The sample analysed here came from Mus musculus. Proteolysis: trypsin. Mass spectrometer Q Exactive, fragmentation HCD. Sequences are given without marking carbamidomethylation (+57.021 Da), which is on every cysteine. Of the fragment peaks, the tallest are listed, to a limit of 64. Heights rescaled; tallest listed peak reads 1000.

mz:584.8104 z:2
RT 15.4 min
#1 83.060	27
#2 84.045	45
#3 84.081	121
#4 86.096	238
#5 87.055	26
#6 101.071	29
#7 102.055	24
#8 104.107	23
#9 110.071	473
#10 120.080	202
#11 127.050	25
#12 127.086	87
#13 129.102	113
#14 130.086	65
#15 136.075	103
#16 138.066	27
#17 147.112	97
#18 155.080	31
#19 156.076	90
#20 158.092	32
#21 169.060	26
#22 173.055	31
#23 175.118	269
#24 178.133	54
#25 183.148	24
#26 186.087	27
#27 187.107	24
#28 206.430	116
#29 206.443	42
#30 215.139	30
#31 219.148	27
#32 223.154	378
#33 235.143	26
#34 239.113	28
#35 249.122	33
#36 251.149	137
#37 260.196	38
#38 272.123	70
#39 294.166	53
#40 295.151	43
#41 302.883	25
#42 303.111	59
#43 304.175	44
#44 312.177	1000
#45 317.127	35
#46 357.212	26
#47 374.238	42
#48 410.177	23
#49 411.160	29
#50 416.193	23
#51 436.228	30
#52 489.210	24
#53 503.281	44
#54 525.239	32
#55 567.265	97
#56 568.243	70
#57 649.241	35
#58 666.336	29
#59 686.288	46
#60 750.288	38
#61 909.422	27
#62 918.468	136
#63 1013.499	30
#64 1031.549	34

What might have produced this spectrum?
1) HIANMVENLK, 99%

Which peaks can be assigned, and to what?
y1: 147.112
y2: 260.196
y3: 374.238
y4: 503.281
y8: 918.468
y9: 1031.549
b2: 251.149
b4: 436.228
b5: 567.265
b6: 666.336
b8: 909.422
y1-H2O: 129.102
y1-NH3: 130.086
y3-NH3: 357.212
b3-H2O: 304.175
a2: 223.154
int(ANM): 317.127
int(ANMV): 416.193
Imm-E-H2O: 84.045
Imm-K-NH3: 84.081
Imm-L/I: 86.096
Imm-N: 87.055
Imm-E: 102.055
Imm-H: 110.071

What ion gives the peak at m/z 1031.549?
The signal at m/z 1031.549 corresponds to y9, namely the last 9 residues (IANMVENLK), charge 1+.

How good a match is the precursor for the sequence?
Using the theoretical m/z of 584.8108, one obtains an error of -0.7 ppm.

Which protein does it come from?
E3 ubiquitin-protein ligase TRIM21 (Trim21, Q62191), residues 72 to 81.